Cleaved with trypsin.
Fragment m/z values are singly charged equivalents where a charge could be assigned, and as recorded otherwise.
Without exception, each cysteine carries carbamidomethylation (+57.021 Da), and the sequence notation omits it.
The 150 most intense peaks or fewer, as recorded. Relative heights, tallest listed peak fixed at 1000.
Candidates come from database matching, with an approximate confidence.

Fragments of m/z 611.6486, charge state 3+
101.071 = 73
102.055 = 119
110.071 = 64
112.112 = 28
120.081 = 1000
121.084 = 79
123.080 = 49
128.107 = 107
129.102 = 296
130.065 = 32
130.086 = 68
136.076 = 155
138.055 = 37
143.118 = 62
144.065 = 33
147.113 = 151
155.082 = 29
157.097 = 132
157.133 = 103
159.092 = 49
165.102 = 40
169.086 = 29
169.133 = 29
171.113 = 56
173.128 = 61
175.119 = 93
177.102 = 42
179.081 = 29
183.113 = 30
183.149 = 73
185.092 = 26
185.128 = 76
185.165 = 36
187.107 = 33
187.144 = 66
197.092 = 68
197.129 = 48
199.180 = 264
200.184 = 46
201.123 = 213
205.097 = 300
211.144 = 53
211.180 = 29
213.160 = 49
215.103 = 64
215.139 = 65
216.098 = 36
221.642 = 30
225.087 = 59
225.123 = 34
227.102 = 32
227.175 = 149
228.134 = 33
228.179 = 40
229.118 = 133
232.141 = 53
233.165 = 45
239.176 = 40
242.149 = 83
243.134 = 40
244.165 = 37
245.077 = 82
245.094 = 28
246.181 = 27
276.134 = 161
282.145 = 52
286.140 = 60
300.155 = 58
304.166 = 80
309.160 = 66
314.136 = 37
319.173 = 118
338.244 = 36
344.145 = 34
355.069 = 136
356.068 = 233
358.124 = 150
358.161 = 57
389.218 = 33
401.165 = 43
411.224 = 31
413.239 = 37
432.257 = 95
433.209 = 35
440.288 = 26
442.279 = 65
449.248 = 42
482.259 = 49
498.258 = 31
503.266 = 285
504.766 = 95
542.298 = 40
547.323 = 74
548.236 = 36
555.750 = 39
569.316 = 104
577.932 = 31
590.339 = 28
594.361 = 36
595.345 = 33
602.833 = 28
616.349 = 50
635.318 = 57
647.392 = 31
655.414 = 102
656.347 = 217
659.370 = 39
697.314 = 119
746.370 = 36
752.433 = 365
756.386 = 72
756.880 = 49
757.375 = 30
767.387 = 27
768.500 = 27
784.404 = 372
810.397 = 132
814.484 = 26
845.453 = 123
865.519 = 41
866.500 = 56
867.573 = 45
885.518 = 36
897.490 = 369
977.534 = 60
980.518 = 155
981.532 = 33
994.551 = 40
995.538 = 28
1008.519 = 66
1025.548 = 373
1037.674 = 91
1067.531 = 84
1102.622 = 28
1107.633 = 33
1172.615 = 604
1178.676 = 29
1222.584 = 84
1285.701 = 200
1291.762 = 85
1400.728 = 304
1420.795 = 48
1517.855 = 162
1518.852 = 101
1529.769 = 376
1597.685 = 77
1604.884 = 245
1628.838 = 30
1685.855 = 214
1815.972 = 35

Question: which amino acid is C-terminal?
R = arginine.

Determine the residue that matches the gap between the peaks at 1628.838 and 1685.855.
They sit 57.017 apart, and that matches glycine (G) (residue mass 57.021).

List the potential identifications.
FGVEDIFQIQSHLSGR
Conf.: 0.99

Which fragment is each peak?
101.071 is Q immonium, 102.055 is E immonium, 110.071 is H immonium, 120.081 is F immonium, 121.084 is F immonium M+1, 129.102 is int(GV-CO), 157.097 is int(GV), 173.128 is int(LS-CO), 175.119 is y1, 177.102 is a2, 183.113 is int(LS-H2O), 201.123 is int(LS), 205.097 is b2, 216.098 is int(QS), 229.118 is int(VE), 232.141 is y2, 242.149 is int(QI), 245.077 is int(ED), 276.134 is int(FQ), 286.140 is int(GVE), 304.166 is b3, 319.173 is y3, 344.145 is int(VED), 358.161 is int(EDI), 389.218 is int(IFQ), 401.165 is int(GVED), 432.257 is y4, 433.209 is b4, 449.248 is y8^2+, 504.766 is y9-NH3^2+, 548.236 is b5, 569.316 is y5, 656.347 is y6, 756.386 is y13-H2O^2+, 756.880 is y13-H2O^2+ M+1, 784.404 is y7, 897.490 is y8, 1008.519 is y9-NH3, 1025.548 is y9, 1172.615 is y10, 1285.701 is y11, 1400.728 is y12, 1529.769 is y13, 1628.838 is y14, 1685.855 is y15

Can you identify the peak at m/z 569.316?
You are looking at y5 at m/z 569.316, which corresponds to the last 5 residues (HLSGR), charge 1+.

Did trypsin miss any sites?
No missed cleavages.

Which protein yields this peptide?
Ubiquitin-like-specific protease 2B isoform X1 (LOC107786561, A0A1S3ZGW1, Nicotiana tabacum), residues 228 to 243.